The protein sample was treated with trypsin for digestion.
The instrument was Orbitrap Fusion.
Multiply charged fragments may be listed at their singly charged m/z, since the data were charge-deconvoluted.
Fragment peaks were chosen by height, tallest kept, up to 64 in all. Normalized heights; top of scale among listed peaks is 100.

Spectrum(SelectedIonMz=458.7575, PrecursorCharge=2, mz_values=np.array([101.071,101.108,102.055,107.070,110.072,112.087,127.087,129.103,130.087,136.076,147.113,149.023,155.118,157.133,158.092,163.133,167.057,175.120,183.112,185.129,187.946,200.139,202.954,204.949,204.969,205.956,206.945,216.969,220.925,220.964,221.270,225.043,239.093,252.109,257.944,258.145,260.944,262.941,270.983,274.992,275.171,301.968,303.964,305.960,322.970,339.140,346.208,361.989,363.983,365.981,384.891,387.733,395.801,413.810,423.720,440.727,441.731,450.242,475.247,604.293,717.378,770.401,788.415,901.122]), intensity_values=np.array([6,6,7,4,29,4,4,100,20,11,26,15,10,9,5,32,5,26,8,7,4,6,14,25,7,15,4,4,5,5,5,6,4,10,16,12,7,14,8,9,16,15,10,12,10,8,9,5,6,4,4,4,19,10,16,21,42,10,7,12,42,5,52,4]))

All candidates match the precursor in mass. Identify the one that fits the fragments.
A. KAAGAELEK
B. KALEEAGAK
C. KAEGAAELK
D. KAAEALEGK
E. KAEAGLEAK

(B)
The b and y ions that match come to 5 for A, 9 for B, 5 for C, 5 for D and 5 for E.

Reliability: 99%
Peak annotations: {"101.11": "a1", "102.06": "E immonium", "129.10": "y1-H2O", "130.09": "y1-NH3", "147.11": "y1", "183.11": "b2-NH3", "200.14": "b2", "258.15": "y3-NH3", "275.17": "y3", "346.21": "y4", "450.24": "precursor-NH3^2", "475.25": "y5", "604.29": "y6", "717.38": "y7", "770.40": "b8", "788.42": "y8"}